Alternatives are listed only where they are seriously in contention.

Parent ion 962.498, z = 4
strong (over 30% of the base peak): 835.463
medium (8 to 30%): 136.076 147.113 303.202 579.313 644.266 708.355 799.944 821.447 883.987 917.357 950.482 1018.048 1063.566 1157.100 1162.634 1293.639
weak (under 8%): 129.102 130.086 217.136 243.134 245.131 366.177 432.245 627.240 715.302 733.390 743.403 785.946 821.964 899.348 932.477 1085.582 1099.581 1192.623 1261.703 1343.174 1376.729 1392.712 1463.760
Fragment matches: {"y1-H2O": 129.102, "y1-NH3": 130.086, "imm. Y": 136.076, "y1": 147.113, "a2": 217.136, "int. LE": 243.134, "b2": 245.131, "y3": 303.202, "int. PPGN": 366.177, "y4": 432.245, "y5": 579.313, "int. PPGNYD": 644.266, "y6": 708.355, "b20³⁺": 733.390, "b13²⁺": 743.403, "b14²⁺": 799.944, "y7": 821.447, "b15²⁺": 835.463, "b16²⁺": 883.987, "y8-H2O": 932.477, "y8": 950.482, "b19²⁺": 1018.048, "y9": 1063.566, "b20²⁺": 1099.581, "b21²⁺": 1157.100, "y10": 1162.634, "y11": 1261.703, "b24²⁺": 1293.639, "b25²⁺": 1343.174, "y12": 1376.729, "b26²⁺": 1392.712, "y13": 1463.760}
Leading candidate: IMLPPRNRGSVTYIAPPGNYDASDVVLELEFEGVK
Conf.: high
PTMs: none; Molecular formula: C173H272N44O53S; Cleavages seen: 20 of 34; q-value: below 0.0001; Precursor neutral mass: 3845.963 Da

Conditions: The sample analysed here came from Mus musculus. Label-free total protein approach proteomics comparing young (1 month) and aged (22 month) mouse brains. Hippocampus, frontal cortex and cerebellum from five animals per age group were analysed to assess age-related changes in energy metabolism and neurotransmission proteins. Experimental condition: strain: C57BL/10J; extract: SDS lysate, MED FASP LysC and trypsin digest. Proteins were proteolysed with trypsin. Instrument used: Q Exactive HF. Fragmentation used: HCD.